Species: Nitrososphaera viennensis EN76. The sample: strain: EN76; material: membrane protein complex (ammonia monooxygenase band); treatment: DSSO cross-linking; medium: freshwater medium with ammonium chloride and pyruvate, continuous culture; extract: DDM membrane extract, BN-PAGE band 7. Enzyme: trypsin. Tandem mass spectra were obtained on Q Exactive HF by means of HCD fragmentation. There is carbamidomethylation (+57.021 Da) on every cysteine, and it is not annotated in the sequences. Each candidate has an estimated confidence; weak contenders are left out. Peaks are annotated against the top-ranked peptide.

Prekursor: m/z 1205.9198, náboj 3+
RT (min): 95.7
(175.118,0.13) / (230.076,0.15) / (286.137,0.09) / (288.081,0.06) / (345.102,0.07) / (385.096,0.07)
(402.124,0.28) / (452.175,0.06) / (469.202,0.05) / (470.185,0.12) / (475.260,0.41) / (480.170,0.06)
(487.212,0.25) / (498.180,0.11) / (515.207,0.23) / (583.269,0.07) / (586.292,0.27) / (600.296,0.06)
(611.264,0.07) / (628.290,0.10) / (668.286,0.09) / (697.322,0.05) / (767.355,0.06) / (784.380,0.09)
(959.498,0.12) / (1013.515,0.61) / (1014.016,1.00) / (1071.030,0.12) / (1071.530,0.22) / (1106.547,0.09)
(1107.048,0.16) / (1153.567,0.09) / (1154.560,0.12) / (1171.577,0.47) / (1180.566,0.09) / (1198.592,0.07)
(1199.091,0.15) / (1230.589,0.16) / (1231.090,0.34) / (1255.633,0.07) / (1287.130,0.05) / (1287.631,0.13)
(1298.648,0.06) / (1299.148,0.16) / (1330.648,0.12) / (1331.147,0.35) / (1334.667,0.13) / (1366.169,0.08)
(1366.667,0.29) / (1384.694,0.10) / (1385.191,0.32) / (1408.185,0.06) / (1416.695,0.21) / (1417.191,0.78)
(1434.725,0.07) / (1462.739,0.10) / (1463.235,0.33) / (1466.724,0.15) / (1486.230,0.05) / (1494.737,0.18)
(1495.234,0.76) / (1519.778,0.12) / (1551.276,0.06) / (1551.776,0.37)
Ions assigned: 175.12 -> y(1)+, 475.26 -> y(4)+, 959.50 -> y(8)+, 1171.58 -> y(10)+, 586.29 -> y(10)++, 1013.52 -> y(18)++, 1071.03 -> y(19)++, 1106.55 -> y(20)++, 1230.59 -> y(22)++, 1287.13 -> y(23)++, 1330.65 -> y(24)++, 1366.17 -> y(25)++, 1416.70 -> y(26)++, 1494.74 -> y(28)++, 1551.28 -> y(29)++, 230.08 -> b(2)+, 345.10 -> b(3)+, 402.12 -> b(4)+, 515.21 -> b(5)+, 628.29 -> b(6)+, 784.38 -> b(8)+, 1153.57 -> y(10)-H2O+, 1154.56 -> y(10)-NH3+, 1198.59 -> y(22)-CH4SO++, 1298.65 -> y(24)-CH4SO++, 1384.69 -> y(26)-CH4SO++, 1408.19 -> y(26)-NH3++, 1462.74 -> y(28)-CH4SO++, 1486.23 -> y(28)-NH3++, 385.10 -> b(4)-NH3+, 498.18 -> b(5)-NH3+, 611.26 -> b(6)-NH3+, 668.29 -> b(7)-NH3+, 767.36 -> b(8)-NH3+, 487.21 -> a(5)+, 600.30 -> a(6)+, 286.14 -> int. DGL, 288.08 -> int. DDG, 697.32 -> int. PDRNVD, 1014.02 -> y(18)++ 13C, 1071.53 -> y(19)++ 13C, 1107.05 -> y(20)++ 13C, 1199.09 -> y(22)-CH4SO++ 13C, 1231.09 -> y(22)++ 13C, 1287.63 -> y(23)++ 13C, 1299.15 -> y(24)-CH4SO++ 13C, 1331.15 -> y(24)++ 13C, 1385.19 -> y(26)-CH4SO++ 13C, 1463.24 -> y(28)-CH4SO++ 13C
Assignment: NDDGLLGVTASITM[Oxidation]AN[Deamidated]GIQLQVTDPDRNVDTAQR
Confidence: 0.98
Modified residues: oxidation on M14 and deamidation on N16; Elemental formula: C148H247N45O58S; Theoretical neutral mass: 3614.7482 Da; Precursor error: -2.9 ppm; Explained intensity: 73%; Bond coverage: 17 of 33; Protein: Uncharacterized protein (NVIE_016740, A0A060HS03); Location: 328-361; Species: Nitrososphaera viennensis; Precursor neutral mass: 3614.738 Da